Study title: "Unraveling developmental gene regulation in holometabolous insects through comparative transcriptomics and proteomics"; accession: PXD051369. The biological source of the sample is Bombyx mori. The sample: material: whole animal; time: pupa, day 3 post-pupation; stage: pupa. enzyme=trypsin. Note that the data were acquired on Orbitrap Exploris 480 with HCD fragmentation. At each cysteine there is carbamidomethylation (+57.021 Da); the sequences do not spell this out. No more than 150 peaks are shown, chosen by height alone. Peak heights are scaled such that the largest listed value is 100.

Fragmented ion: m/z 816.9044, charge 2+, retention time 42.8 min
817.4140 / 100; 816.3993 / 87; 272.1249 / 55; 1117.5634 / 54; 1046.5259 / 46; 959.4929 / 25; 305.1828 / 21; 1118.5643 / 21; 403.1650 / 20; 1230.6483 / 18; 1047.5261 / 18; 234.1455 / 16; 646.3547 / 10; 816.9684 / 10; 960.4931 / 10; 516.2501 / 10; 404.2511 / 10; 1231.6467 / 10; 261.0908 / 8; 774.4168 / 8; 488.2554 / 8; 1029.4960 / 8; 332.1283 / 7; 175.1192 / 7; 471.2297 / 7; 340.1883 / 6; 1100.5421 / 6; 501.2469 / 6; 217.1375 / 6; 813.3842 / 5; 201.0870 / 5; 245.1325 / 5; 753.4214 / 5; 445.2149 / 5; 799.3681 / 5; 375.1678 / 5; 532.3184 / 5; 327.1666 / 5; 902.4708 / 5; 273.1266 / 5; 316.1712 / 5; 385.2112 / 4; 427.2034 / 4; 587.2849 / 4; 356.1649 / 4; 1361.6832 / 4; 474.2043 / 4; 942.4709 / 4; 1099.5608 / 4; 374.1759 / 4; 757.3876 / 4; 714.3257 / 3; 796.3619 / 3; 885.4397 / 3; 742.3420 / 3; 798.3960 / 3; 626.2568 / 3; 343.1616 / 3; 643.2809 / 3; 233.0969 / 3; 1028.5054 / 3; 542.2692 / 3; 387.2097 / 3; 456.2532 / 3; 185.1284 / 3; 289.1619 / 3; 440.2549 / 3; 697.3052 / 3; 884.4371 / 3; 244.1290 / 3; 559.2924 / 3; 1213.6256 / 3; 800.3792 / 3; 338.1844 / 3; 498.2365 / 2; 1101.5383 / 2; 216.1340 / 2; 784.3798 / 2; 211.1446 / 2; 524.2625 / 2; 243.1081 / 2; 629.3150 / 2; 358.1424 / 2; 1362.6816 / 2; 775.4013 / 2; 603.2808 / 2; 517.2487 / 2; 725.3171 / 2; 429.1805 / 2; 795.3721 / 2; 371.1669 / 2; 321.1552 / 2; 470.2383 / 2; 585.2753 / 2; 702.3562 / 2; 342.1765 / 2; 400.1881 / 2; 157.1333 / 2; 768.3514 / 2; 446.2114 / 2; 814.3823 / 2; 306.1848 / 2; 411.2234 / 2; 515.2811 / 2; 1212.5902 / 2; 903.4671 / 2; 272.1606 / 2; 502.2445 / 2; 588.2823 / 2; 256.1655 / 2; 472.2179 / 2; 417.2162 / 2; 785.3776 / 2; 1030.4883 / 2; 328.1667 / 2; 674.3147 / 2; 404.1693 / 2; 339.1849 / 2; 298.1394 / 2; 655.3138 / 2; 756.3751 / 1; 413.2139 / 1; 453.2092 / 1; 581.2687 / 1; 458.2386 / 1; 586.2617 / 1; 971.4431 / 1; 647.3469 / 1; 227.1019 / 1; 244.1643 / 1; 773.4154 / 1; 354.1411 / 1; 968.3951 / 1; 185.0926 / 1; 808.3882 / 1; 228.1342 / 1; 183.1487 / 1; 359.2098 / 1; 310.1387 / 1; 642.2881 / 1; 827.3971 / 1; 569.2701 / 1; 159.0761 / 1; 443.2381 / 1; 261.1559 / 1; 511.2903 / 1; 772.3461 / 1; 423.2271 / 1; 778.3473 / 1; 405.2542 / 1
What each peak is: 234.1455 y2 +SK, 305.1828 y3 +A, 404.2511 y4 +V, 646.3547 y6 +NQ, 774.4168 y7 +Q, 902.4708 y8 +Q, 959.4929 y9 +G, 1046.5259 y10 +S, 1117.5634 y11 +A, 1230.6483 y12 +L, 1361.6832 y13 +M, 272.1249 b3 +AAE, 403.1650 b4 +M, 516.2501 b5 +L, 587.2849 b6 +A, 674.3147 b7 +S, 216.1340 y2-H2O, 515.2811 y5-NH3, 757.3876 y7-NH3, 885.4397 y8-NH3, 942.4709 y9-NH3, 1028.5054 y10-H2O, 1029.4960 y10-NH3, 1099.5608 y11-H2O, 1100.5421 y11-NH3, 1213.6256 y12-NH3, 498.2365 b5-H2O, 244.1290 a3, 375.1678 a4, 488.2554 a5, 559.2924 a6, 808.3882 parent-NH3++, 157.1333 internal LA-CO, 159.0761 internal AS, 185.1284 internal LA, 201.0870 internal AE, 217.1375 internal ML-CO, 228.1342 internal QV, 233.0969 internal EM-CO, 243.1081 internal QN, 245.1325 internal ML, 261.0908 internal EM, 272.1606 internal LAS, 316.1712 internal MLA, 332.1283 internal AEM, 342.1765 internal NQV, 356.1649 internal EML-H2O, 371.1669 internal QQN, 374.1759 internal EML, 413.2139 internal NQVA, 445.2149 internal AEML, 470.2383 internal QNQV, 273.1266 b3 isotope, 306.1848 y3 isotope, 404.1693 b4 isotope, 405.2542 y4 isotope, 517.2487 b5 isotope, 903.4671 y8 isotope, 960.4931 y9 isotope, 1047.5261 y10 isotope, 1101.5383 y11-NH3 isotope, 1118.5643 y11 isotope, 1231.6467 y12 isotope, 1362.6816 y13 isotope
Peptide matches:
  AAEMLASGQQNQVASK, firm
Chemical formula: C66H113N21O25S; Theoretical neutral mass: 1631.7937 Da; Mass error: +0.3 ppm; Matched intensity: 56%; Measured neutral mass: 1631.794 Da; Stretches of unproven order: A1-E3, N11-Q12, S15-K16